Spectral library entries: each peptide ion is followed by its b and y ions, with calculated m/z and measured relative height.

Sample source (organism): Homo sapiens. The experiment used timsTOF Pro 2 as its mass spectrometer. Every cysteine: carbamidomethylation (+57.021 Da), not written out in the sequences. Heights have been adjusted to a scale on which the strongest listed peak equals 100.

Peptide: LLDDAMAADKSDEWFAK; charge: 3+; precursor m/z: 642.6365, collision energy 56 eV
183.1128 = 38% [y3++], 218.1499 = 35% [y2+],
227.1754 = 45% [b2+], 342.2024 = 43% [b3+],
365.2183 = 97% [y3+], 398.1872 = 32% [y6++],
457.2293 = 28% [b4+], 505.7507 = 41% [y8++],
551.2977 = 76% [y4+], 563.2642 = 45% [y9++],
566.2712 = 17% [b11++], 598.7828 = 46% [y10++],
634.3013 = 39% [y11++], 680.3402 = 46% [y5+],
688.3059 = 26% [b13++], 699.8215 = 100% [y12++],
730.3440 = 30% [b7+], 735.3401 = 42% [y13++],
792.8536 = 67% [y14++], 795.3672 = 17% [y6+],
850.3671 = 37% [y15++], 882.3992 = 34% [y7+],
906.9091 = 31% [y16++], 1010.4942 = 38% [y8+],
1044.5031 = 20% [b10+], 1125.5211 = 30% [y9+],
1131.5350 = 29% [b11+], 1196.5582 = 66% [y10+],
1246.5620 = 30% [b12+], 1267.5953 = 91% [y11+],
1398.6359 = 28% [y12+], 1469.6730 = 11% [y13+]

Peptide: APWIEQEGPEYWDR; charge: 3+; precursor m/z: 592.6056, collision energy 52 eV
175.1190 = 9% [y1+], 290.1459 = 14% [y2+],
355.1765 = 55% [b3+], 433.1956 = 22% [y6++],
468.2605 = 38% [b4+], 476.2252 = 100% [y3+],
597.3031 = 49% [b5+], 639.2885 = 69% [y4+],
725.3617 = 19% [b6+], 768.3311 = 24% [y5+],
804.3599 = 14% [y12++], 854.4043 = 16% [b7+],
865.3839 = 45% [y6+], 911.4258 = 18% [b8+],
922.4053 = 10% [y7+], 1051.4480 = 14% [y8+],
1137.5211 = 12% [b10+], 1179.5065 = 2% [y9+],
1308.5491 = 13% [y10+], 1421.6332 = 17% [y11+]

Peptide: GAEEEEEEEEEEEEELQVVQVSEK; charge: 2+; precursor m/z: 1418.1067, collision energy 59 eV
147.1128 = 74% [y1+], 258.1085 = 51% [b3+],
363.1874 = 69% [y3+], 387.1510 = 67% [b4+],
462.2558 = 86% [y4+], 516.1936 = 11% [b5+],
590.3144 = 99% [y5+], 645.2362 = 73% [b6+],
689.3828 = 90% [y6+], 774.2788 = 53% [b7+],
788.4512 = 74% [y7+], 903.3214 = 30% [b8+],
916.5098 = 79% [y8+], 1029.5939 = 100% [y9+],
1032.3640 = 11% [b9+], 1158.6365 = 89% [y10+],
1161.4066 = 27% [b10+], 1287.6791 = 12% [y11+],
1290.4492 = 58% [b11+], 1416.7217 = 11% [y12+],
1545.7643 = 49% [y13+], 1548.5344 = 91% [b13+],
1674.8069 = 32% [y14+], 1803.8495 = 57% [y15+],
1806.6195 = 42% [b15+], 1932.8921 = 36% [y16+]